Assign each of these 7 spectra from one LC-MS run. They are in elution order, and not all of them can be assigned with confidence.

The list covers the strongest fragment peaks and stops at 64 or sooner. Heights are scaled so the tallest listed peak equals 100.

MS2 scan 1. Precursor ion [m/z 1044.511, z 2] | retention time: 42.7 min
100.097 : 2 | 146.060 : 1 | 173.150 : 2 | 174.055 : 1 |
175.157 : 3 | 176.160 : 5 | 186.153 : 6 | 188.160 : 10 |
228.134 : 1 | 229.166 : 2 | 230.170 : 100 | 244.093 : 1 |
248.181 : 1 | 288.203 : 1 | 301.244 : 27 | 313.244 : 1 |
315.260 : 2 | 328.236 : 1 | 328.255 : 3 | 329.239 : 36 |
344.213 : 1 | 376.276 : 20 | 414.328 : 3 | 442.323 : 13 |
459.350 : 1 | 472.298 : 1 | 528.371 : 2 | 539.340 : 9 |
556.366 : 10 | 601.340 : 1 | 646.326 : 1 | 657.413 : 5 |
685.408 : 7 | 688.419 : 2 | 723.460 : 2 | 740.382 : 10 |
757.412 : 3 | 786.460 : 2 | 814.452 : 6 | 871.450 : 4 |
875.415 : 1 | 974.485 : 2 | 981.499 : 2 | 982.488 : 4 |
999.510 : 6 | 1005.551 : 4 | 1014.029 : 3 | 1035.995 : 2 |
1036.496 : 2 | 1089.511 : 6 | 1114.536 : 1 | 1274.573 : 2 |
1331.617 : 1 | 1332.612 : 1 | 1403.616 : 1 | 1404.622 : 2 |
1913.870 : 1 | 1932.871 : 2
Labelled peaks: 230.170 [tag ion], 329.239 [b1], 301.244 [a1], 376.276 [y1], 442.323 [b2], 556.366 [b3], 740.382 [y3-NH3], 539.340 [y2], 685.408 [b4], 999.510 [y5], 1089.511 [b7], 814.452 [b5], 657.413 [a4], 871.450 [y4], 982.488 [y5-NH3], 757.412 [y3], 414.328 [a2], 1036.496 [precursor-NH3(2+) M+1], 1274.573 [y7], 786.460 [a5], 1035.995 [precursor-NH3(2+)], 528.371 [a3], 974.485 [b6], 1404.622 [y8 M+1], 244.093 [int. NE], 1332.612 [b9 M+1], 1331.617 [b9], 1403.616 [y8], 1114.536 [y6], 228.134 [int. LN]
Match: [TMT6plex]-VLNEEC[Carbamidomethyl]DQNW[Dioxidation]YK[TMT6plex] (0.90)
Intensity explained: 82% | Bonds covered: 11 of 11 | Protein match: Growth factor receptor-bound protein 2 (Grb2, Q60631) | Protein positions: 27-38 | Observed mass: 2087.007 Da

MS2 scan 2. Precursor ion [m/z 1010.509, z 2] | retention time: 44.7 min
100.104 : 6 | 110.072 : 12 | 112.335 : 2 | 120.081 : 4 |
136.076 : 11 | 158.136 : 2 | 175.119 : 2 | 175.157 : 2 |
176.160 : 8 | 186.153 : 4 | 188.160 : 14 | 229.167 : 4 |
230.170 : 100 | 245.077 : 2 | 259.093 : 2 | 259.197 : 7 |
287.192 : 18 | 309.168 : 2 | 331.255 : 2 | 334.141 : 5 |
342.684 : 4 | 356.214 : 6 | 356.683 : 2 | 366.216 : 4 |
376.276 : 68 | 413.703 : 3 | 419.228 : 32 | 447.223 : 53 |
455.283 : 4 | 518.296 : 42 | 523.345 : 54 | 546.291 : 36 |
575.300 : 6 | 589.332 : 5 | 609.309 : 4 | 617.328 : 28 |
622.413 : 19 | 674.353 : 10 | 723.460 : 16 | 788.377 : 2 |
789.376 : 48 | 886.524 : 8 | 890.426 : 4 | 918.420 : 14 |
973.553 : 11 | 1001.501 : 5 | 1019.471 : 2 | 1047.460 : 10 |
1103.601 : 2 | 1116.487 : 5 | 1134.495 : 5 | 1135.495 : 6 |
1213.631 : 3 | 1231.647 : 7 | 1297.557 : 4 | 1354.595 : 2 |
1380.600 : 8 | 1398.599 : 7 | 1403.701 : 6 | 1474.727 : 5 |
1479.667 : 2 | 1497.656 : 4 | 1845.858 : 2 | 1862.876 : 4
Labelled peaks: 230.170 [tag ion], 376.276 [y1], 523.345 [y2], 447.223 [b2], 789.376 [b6], 518.296 [a3], 546.291 [b3], 419.228 [a2], 617.328 [b4], 622.413 [y3], 287.192 [b1], 723.460 [y4], 918.420 [b7], 973.553 [y6], 136.076 [imm(Y)], 674.353 [b5], 1047.460 [b8], 886.524 [y5], 1380.600 [b11-H2O], 1231.647 [y8], 259.197 [a1], 1398.599 [b11], 1403.701 [y10], 1135.495 [b9 M+1], 1116.487 [b9-H2O], 1474.727 [y11], 1001.501 [precursor-H2O(2+)], 589.332 [a4], 1134.495 [b9], 1297.557 [b10], 120.081 [imm(F)], 890.426 [a7], 1213.631 [y8-H2O], 1479.667 [b12-H2O], 1019.471 [a8], 245.077 [int. DE], 259.093 [int. EE]
Match: [TMT6plex]-GC[Carbamidomethyl]VAGDEESYTVFK[TMT6plex] (0.99)
Intensity explained: 85% | Bonds covered: 13 of 13 | Protein match: Creatine kinase M-type (Ckm, P07310) | Protein positions: 73-86 | Observed mass: 2019.003 Da | Peptide ends: one end was not made by the enzyme

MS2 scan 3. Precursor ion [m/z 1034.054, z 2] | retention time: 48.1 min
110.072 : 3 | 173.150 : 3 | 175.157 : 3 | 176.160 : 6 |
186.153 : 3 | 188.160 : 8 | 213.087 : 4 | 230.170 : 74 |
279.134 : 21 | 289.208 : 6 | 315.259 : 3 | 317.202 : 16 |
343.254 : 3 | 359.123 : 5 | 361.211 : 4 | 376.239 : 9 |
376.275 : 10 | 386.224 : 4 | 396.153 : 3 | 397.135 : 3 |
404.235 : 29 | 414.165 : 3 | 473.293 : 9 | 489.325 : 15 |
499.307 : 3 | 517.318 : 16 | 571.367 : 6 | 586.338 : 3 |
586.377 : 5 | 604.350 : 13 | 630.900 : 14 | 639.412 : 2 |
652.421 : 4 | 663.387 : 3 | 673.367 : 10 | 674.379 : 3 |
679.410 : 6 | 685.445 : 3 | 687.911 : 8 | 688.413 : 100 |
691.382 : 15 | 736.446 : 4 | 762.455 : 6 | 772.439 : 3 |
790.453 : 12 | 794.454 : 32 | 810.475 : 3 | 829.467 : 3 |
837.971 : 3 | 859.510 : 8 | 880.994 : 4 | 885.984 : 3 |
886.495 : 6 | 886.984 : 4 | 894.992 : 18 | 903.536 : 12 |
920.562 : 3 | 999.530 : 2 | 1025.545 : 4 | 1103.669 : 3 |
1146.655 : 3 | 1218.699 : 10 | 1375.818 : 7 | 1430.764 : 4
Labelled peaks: 688.413 [b9(2+)], 230.170 [tag ion], 794.454 [b11(2+)], 404.235 [b2], 279.134 [y2], 894.992 [b13(2+)], 317.202 [b1], 517.318 [b3], 489.325 [a3], 691.382 [b5], 630.900 [b8(2+)], 604.350 [b4], 790.453 [b6], 903.536 [b7], 673.367 [b5-H2O], 473.293 [int. K[TMT6plex]D], 376.239 [a2], 1375.818 [b9], 289.208 [a1], 762.455 [a6], 679.410 [b9-H2O(2+)], 586.377 [int. LK[TMT6plex]D], 386.224 [b2-H2O], 213.087 [int. DP], 1025.545 [precursor-NH3(2+)], 663.387 [a5], 772.439 [b6-H2O], 499.307 [b3-H2O], 885.984 [b13-H2O(2+)], 586.338 [b4-H2O], 685.445 [int. VLK[TMT6plex]D], 837.971 [b12(2+)], 414.165 [int. PDSN]
Match: [TMT6plex]-SSISSVLK[TMT6plex]DPDSNPY (0.99)
Intensity explained: 78% | Bonds covered: 12 of 14 | Observed mass: 2066.093 Da | Peptide ends: one end was not made by the enzyme

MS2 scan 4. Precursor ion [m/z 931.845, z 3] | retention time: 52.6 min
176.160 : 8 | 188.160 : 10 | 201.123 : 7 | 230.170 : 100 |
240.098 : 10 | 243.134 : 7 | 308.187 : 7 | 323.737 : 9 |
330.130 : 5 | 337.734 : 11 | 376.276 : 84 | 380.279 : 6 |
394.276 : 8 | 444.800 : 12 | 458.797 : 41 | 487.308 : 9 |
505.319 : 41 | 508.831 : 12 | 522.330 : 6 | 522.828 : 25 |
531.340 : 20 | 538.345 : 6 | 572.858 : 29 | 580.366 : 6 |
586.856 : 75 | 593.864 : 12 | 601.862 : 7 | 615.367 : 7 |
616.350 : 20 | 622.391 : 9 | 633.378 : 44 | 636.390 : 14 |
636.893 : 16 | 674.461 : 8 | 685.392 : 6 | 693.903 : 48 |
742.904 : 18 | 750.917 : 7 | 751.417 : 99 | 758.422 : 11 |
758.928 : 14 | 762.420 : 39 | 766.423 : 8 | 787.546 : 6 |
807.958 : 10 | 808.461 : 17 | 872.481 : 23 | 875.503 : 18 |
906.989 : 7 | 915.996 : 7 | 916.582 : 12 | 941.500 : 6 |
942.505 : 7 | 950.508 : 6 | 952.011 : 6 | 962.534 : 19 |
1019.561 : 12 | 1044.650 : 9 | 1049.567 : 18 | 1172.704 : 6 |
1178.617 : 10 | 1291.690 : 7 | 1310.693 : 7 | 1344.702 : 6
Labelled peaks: 230.170 [tag ion], 751.417 [b9(2+)], 376.276 [y1], 586.856 [b6(2+)], 693.903 [b8(2+)], 633.378 [y3], 505.319 [y2], 458.797 [b4(2+)], 762.420 [y4], 522.828 [b5(2+)], 872.481 [b11(2+)], 616.350 [y3-NH3], 962.534 [y6], 1049.567 [y7], 875.503 [y5], 742.904 [b9-NH3(2+)], 808.461 [b10(2+) M+1], 636.893 [b7(2+) M+1], 636.390 [b7(2+)], 916.582 [b4], 337.734 [b2(2+)], 1178.617 [y8], 807.958 [b10(2+)], 1044.650 [b5], 487.308 [y2-H2O], 674.461 [b2], 394.276 [b3(2+)], 201.123 [int. SL], 615.367 [y3-H2O], 1291.690 [y9], 243.134 [int. LE], 308.187 [y3-H2O(2+)], 915.996 [b12(2+)], 906.989 [b12-H2O(2+)], 685.392 [b8-NH3(2+)], 1172.704 [b6], 950.508 [b13-H2O(2+)], 787.546 [b3], 330.130 [int. VDD]
Match: [TMT6plex]-SK[TMT6plex]LEQQVDDLESSLEQEK[TMT6plex] via the M+1 peak (0.99)
Intensity explained: 79% | Bonds covered: 16 of 17 | Protein match: Myosin-3 (Myh3, P13541) | Protein positions: 1026-1043 | Observed mass: 2792.513 Da (M+1 peak)

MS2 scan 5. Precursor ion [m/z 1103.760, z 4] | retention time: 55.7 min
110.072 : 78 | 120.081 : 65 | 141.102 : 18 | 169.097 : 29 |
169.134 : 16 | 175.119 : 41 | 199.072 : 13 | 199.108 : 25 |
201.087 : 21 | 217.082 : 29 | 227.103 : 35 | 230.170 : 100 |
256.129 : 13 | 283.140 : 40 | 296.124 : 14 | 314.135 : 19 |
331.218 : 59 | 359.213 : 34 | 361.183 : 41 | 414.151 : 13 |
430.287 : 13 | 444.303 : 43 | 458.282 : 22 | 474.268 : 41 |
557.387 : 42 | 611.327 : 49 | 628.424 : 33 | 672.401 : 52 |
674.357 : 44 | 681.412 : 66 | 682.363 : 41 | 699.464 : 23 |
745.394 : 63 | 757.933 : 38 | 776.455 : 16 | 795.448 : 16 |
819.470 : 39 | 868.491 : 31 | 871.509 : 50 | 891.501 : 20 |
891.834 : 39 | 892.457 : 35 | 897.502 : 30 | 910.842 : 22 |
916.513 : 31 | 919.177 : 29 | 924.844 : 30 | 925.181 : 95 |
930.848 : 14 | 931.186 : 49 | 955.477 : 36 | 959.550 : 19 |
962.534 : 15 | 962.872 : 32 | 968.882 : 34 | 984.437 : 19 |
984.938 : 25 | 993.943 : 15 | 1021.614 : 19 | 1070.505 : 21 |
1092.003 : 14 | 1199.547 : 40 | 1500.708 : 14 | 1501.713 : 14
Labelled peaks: 230.170 [tag ion], 110.072 [imm(H)], 120.081 [imm(F)], 745.394 [b5], 331.218 [a1], 611.327 [y5], 674.357 [b4], 682.363 [y6], 361.183 [y3], 175.119 [y1], 474.268 [y4], 283.140 [int. PAN], 1199.547 [y10], 955.477 [y8], 892.457 [b6], 359.213 [b1], 984.938 [b16-H2O(2+) M+1], 458.282 [b2], 1070.505 [y9], 984.437 [b16-H2O(2+)], 314.135 [int. PES], 795.448 [y7], 1501.713 [b12 M+1], 296.124 [int. PES-H2O], 1500.708 [b12], 430.287 [a2], 256.129 [int. SPA]
Match: [TMT6plex]-EVSEAFTSTGFDC[Carbamidomethyl]HTSPVFSPANPESSIEDC[Carbamidomethyl]LAHLGER via the M+2 peak (0.80); else [TMT6plex]-EVSEAFTSTGFDC[Carbamidomethyl]HTSPVFSPAN[Deamidated]PESSIEDC[Carbamidomethyl]LAHLGER via the M+1 peak (0.05)
The 1 Da shift has two readings: isotope or deamidation.
Protein match: Bcl-2-like protein 13 (Bcl2l13, P59017) | Protein positions: 70-107 | Observed mass: 4411.011 Da (M+2 peak)

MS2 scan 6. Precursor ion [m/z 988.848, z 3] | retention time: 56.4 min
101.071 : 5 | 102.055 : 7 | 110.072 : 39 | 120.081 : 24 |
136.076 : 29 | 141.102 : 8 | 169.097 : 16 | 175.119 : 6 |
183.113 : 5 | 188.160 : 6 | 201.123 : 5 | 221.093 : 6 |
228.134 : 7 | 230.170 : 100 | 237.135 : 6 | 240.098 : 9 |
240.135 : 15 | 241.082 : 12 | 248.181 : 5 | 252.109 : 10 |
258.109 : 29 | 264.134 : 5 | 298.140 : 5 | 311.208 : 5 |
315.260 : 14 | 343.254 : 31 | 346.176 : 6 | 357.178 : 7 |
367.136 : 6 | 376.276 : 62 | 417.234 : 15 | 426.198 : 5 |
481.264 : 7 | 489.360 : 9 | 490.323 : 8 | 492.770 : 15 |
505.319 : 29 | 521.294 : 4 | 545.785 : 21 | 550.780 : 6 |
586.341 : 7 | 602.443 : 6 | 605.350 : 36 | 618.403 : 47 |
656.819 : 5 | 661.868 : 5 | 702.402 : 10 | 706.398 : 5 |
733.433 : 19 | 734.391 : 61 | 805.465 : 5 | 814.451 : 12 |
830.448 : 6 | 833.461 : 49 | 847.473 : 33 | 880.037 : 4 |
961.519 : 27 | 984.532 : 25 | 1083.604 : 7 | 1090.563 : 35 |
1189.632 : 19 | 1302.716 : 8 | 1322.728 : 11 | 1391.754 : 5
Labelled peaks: 230.170 [tag ion], 376.276 [y1], 618.403 [y3], 110.072 [imm(H)], 343.254 [b1], 505.319 [y2], 136.076 [imm(Y)], 120.081 [imm(F)], 315.260 [a1], 702.402 [b4], 102.055 [imm(E)], 298.140 [int. PAE]
Match: [TMT6plex]-IPFDLM[Oxidation]DTVPAEQ[Deamidated]LYETHLEK[TMT6plex] (0.20); else [TMT6plex]-QVRDQQNLPYGVTPASPSGHSQGRR (0.15)
Observed mass: 2963.522 Da

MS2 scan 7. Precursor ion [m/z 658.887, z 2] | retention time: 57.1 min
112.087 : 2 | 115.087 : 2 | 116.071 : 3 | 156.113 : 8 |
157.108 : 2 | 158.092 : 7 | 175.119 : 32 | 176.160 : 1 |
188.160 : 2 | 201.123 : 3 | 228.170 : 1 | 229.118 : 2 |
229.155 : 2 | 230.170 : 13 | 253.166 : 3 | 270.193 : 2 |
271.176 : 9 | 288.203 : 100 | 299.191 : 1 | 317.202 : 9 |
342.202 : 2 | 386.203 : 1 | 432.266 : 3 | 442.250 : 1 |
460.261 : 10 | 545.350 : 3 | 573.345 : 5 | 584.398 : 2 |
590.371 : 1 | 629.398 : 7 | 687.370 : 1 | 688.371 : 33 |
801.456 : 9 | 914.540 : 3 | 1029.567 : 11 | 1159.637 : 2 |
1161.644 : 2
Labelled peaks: 288.203 [y2], 688.371 [b4], 175.119 [y1], 230.170 [tag ion], 1029.567 [b7], 460.261 [b2], 271.176 [y2-NH3], 317.202 [b1], 801.456 [b5], 158.092 [y1-NH3], 629.398 [y5], 573.345 [b3], 201.123 [int. LD-CO], 545.350 [a3], 432.266 [a2], 914.540 [b6], 112.087 [imm(R-NH3)], 229.118 [int. LD], 157.108 [y1-H2O], 270.193 [y2-H2O], 342.202 [int. LDL], 442.250 [b2-H2O], 386.203 [y3-NH3]
Match: [TMT6plex]-SE[Methyl]LDLLDIR (0.45); else [TMT6plex]-SE[Methyl]IDLLDIR (0.45)
The I/L forms fit the peaks equally well.
Observed mass: 1315.759 Da

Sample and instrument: Species of origin: Mus musculus. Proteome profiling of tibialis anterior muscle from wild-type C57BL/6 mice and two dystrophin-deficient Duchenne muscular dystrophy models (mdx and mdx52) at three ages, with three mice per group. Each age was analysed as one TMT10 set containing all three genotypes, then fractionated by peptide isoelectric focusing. Conditions of this sample: strain: C57BL/6 background; material: tibialis anterior muscle; health: mixed: healthy and Duchenne muscular dystrophy models; multiplexed genotypes: wild type, mdx, mdx52 (3 mice each); fraction: IEF fraction 28. The digestion used trypsin. Tandem mass spectra were obtained on Q Exactive by means of HCD fragmentation.